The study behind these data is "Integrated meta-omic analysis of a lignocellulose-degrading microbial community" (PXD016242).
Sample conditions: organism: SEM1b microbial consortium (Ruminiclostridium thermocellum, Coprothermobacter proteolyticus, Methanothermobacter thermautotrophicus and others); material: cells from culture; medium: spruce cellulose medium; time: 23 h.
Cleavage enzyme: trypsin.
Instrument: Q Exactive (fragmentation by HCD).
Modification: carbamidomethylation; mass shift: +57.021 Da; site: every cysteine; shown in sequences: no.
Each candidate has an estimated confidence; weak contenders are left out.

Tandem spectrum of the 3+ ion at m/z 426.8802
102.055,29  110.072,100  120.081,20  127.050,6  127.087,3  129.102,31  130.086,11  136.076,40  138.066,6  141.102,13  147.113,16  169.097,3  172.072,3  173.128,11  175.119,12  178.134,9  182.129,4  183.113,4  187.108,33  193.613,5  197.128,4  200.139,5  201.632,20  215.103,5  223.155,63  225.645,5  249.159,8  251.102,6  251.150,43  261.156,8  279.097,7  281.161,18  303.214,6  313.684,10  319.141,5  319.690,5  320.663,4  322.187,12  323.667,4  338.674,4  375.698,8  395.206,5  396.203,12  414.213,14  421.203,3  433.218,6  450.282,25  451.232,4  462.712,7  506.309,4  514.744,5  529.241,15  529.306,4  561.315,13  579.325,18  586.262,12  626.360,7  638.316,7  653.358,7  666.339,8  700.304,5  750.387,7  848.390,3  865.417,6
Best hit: HIYN(deam)GNEFRK 99%
Modified residues: deamidation on N4
Chemical formula: C57H83N17O17
Monoisotopic mass: 1277.6153 Da
Matched intensity: 69%
Taxon: Thermoclostridium stercorarium
Order not shown by the fragments: H1-I2
Peak labels:
102.055,29[imm. E]  110.072,100[imm. H]  120.081,20[imm. F]  127.050,6[unassigned]  127.087,3[unassigned]  129.102,31[y1-H2O]  130.086,11[y1-NH3]  136.076,40[imm. Y]  138.066,6[unassigned]  141.102,13[unassigned]  147.113,16[y1]  169.097,3[unassigned]  172.072,3[GN internal]  173.128,11[unassigned]  175.119,12[unassigned]  178.134,9[unassigned]  182.129,4[unassigned]  183.113,4[unassigned]  187.108,33[unassigned]  193.613,5[unassigned]  197.128,4[unassigned]  200.139,5[unassigned]  201.632,20[unassigned]  215.103,5[unassigned]  223.155,63[a2]  225.645,5[y3²⁺]  249.159,8[unassigned]  251.102,6[YN(deam)-CO internal]  251.150,43[b2]  261.156,8[unassigned]  279.097,7[YN(deam) internal]  281.161,18[y4-H2O²⁺]  303.214,6[y2]  313.684,10[unassigned]  319.141,5[unassigned]  319.690,5[unassigned]  320.663,4[unassigned]  322.187,12[unassigned]  323.667,4[unassigned]  338.674,4[y5-NH3²⁺]  375.698,8[y6²⁺]  395.206,5[unassigned]  396.203,12[b3-H2O]  414.213,14[b3]  421.203,3[precursor-NH3³⁺]  433.218,6[EFR internal]  450.282,25[y3]  451.232,4[unassigned]  462.712,7[unassigned]  506.309,4[unassigned]  514.744,5[y8²⁺]  529.241,15[b4]  529.306,4[unassigned]  561.315,13[y4-H2O]  579.325,18[y4]  586.262,12[b5]  626.360,7[unassigned]  638.316,7[unassigned]  653.358,7[unassigned]  666.339,8[unassigned]  700.304,5[b6]  750.387,7[y6]  848.390,3[y7-NH3]  865.417,6[y7]